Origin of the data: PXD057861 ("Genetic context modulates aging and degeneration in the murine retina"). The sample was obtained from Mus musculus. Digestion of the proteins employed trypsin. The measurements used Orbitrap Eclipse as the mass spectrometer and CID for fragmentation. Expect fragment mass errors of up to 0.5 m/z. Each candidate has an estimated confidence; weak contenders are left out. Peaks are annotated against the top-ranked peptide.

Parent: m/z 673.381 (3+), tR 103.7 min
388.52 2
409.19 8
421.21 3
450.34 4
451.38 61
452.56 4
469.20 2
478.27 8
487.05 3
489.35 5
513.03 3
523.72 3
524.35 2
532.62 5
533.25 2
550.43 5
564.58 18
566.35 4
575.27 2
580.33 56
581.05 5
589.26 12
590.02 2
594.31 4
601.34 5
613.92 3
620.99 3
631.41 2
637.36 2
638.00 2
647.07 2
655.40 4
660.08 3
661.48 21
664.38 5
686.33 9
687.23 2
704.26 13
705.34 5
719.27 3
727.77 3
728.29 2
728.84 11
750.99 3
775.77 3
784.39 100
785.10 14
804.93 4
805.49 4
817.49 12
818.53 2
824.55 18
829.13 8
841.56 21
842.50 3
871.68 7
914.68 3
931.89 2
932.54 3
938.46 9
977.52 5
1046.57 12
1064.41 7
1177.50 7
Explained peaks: b5(2+) = 409.19; y1 = 451.38; y1 M+1 = 452.56; y5(2+) = 478.27; b6(2+) = 489.35; y2 = 564.58; b8-18(2+) = 580.33; b8(2+) = 589.26; y7(2+) = 601.34; y3-17 = 661.48; b4-18 = 686.33; b4-18 M+1 = 687.23; b4 = 704.26; b4 M+1 = 705.34; b11(2+) = 784.39; b5 = 817.49; b5 M+1 = 818.53; y4-17 = 824.55; y11(2+) = 829.13; y4 = 841.56; y4 M+1 = 842.50; b6 = 977.52; b7-18 = 1046.57; b7 = 1064.41; b8 = 1177.50
Call: [TMTpro]-GLDNIC[Carbamidomethyl]SIYNLK[TMTpro]
Confidence in the match: 0.99
Lower-ranked matches: none found
Elemental formula: C77[13C]14H150N18[15N]4O26S
Matched intensity: 74%
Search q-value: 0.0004
Precursor neutral mass: 2017.121 Da